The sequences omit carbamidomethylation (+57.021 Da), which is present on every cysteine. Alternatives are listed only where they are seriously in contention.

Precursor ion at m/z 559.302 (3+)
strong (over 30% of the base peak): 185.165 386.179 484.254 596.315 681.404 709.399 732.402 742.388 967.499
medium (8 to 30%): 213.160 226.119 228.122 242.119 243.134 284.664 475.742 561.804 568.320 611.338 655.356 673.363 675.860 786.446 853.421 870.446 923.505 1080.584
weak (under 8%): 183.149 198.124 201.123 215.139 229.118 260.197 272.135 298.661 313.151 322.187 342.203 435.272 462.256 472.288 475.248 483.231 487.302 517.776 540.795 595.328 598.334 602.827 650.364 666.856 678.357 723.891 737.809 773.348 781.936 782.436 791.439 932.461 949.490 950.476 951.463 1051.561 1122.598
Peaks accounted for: 322.187 y2, 435.272 y3, 598.334 y4, 655.356 y5, 742.388 y6, 870.446 y7, 967.499 y8, 484.254 y8++, 1080.584 y9, 540.795 y9++, 272.135 b2, 386.179 b3, 483.231 b4, 242.119 b4++, 596.315 b5, 298.661 b5++, 709.399 b6, 853.421 y7-NH3, 949.490 y8-H2O, 950.476 y8-NH3, 475.248 y8-H2O++, 475.742 y8-NH3++, 568.320 a5, 681.404 a6, 198.124 int PQ-CO, 226.119 int PQ, 313.151 int PQS
Putative peptide: RDNPLLPQSGYLFR
Reliability: very strong, 99%
Mods: none; Calculated monoisotopic mass: 1674.8842 Da; Share of listed intensity explained: 66%; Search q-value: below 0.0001; Species: Chaetomium thermophilum

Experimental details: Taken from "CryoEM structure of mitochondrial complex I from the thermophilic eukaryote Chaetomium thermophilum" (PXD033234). Sampled organism(s): Thermochaetoides thermophila. Purified complex I reduced with TCEP, alkylated with IAA, digested on S-Trap, C18 desalted; nanoLC on 50 cm C18 column, 45 min gradient, Orbitrap Fusion Lumos data-dependent HCD. Recorded for this sample: material: purified mitochondrial complex I. Peptides were produced with trypsin as the protease. How were the spectra acquired? On Orbitrap Fusion Lumos, using HCD.